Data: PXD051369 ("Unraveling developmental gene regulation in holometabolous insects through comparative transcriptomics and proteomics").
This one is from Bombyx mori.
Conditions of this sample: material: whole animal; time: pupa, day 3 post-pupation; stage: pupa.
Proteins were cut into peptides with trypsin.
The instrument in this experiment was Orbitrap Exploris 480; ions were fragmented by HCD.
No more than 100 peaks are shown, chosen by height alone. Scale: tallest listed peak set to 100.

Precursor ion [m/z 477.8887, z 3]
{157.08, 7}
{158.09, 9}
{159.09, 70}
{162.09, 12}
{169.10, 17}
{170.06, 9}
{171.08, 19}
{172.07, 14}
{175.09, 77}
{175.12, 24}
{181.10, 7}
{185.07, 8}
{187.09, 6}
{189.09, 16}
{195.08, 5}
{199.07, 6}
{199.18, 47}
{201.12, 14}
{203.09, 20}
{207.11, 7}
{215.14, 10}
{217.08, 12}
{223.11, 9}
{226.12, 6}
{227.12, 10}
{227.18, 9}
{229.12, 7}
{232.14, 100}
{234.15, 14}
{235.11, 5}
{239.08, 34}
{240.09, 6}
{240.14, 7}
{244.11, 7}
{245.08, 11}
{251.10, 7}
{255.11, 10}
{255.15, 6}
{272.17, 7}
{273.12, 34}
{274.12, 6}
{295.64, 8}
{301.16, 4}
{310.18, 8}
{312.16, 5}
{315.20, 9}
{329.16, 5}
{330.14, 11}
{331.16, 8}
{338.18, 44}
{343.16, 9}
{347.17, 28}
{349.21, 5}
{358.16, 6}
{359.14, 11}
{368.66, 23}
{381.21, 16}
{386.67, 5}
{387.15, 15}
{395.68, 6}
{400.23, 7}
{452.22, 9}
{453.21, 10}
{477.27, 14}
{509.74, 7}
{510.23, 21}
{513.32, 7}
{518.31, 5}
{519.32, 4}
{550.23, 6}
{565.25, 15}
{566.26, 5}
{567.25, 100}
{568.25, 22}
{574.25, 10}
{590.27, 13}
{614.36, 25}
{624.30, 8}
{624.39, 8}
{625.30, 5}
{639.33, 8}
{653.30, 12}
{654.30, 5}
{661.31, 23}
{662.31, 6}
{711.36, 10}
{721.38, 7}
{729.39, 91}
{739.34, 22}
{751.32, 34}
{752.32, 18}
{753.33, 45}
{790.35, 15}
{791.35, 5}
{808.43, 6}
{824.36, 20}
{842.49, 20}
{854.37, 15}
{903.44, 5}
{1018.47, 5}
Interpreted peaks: y(1) +R (175.12), y(2) +Y (338.18), y(3) +D (453.21), y(4) +H (590.27), y(4)²⁺ (295.64), y(5) +A (661.31), y(5)²⁺ (331.16), y(6) +E (790.35), y(6)²⁺ (395.68), y(7) +L (903.44), y(7)²⁺ (452.22), y(8) +D (1018.47), y(8)²⁺ (509.74), y(9)²⁺ +E (574.25), b(2) +NG (172.07), y(1)-NH3 (158.09), y(6)-H2O²⁺ (386.67), y(9)-H2O²⁺ (565.25), b(6)-H2O (624.30), y(5)+i (662.31)
Top hit: NGLEDLEAHDYR (prob. 99%)
Modifications: none
Formula: C60H90N18O23
Precursor error: +1.2 ppm
Share of listed intensity explained: 15%
Cleavages seen: 10 of 11
Stretches of unproven order: N1-G2
Another precursor seems to contribute: LLDTIQPR/2 at m/z 478.28, with b(2) (227.18), y(2) (272.17), y(3) (400.23), y(4) (513.32), y(5) (614.36), y(6) (729.39)